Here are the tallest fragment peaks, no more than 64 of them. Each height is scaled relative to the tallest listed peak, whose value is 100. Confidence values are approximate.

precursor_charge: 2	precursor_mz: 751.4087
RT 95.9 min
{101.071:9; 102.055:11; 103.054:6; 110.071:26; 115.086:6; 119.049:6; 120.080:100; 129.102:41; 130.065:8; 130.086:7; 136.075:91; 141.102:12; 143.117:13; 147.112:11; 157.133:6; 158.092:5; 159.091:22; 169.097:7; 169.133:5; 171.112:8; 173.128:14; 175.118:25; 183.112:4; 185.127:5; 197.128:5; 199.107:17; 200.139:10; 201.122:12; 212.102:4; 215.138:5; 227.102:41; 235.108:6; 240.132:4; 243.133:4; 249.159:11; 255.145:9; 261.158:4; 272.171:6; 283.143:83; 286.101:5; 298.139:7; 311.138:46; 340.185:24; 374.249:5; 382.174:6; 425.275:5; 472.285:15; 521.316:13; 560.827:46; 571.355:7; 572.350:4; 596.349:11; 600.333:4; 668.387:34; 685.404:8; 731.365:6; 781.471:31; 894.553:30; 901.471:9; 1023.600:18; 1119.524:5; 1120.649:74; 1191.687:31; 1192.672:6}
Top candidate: FYAPELLFFAKR
Chance of being right: 99%
Formula: C76H108N16O16
Calculated mass: 1500.8129 Da
Error: -6.7 ppm
Matched intensity: 71%
Protein: Albumin (ALB, P02768)
Position in protein: 173-184
Observed mass: 1500.803 Da
Stretches of unproven order: F1-Y2, A10-K11
Marked peaks: {"immonium E": 102.06, "immonium F": 120.08, "immonium Y": 136.08, "int(AP-28)": 141.10, "y1-17": 158.09, "int(AP)": 169.10, "y1": 175.12, "int(PE-28)": 199.11, "int(AK)": 200.14, "int(EL-28)": 215.14, "int(PE)": 227.10, "int(YA)": 235.11, "int(EL)": 243.13, "int(LF)": 261.16, "a2": 283.14, "int(APE)": 298.14, "b2": 311.14, "int(PEL)": 340.19, "y3": 374.25, "b3": 382.17, "y4": 521.32, "y9^2+": 560.83, "y10^2+": 596.35, "int(PELLF)": 600.33, "y5": 668.39, "y6": 781.47, "y7": 894.55, "y8": 1023.60, "y9": 1120.65, "y10": 1191.69}

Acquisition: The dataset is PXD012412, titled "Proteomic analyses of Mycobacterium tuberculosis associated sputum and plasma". Species listed for the study: Mycobacterium tuberculosis and Homo sapiens. Proteins digested by filter-aided sample preparation (FASP) with trypsin; shotgun LC-MS/MS on an Ultimate 3000 nano-LC coupled to a Q Exactive mass spectrometer, data-dependent acquisition. Conditions of this sample: extract: FASP tryptic digest. Enzyme used for proteolysis: trypsin. Note that the data were acquired on Q Exactive with HCD fragmentation.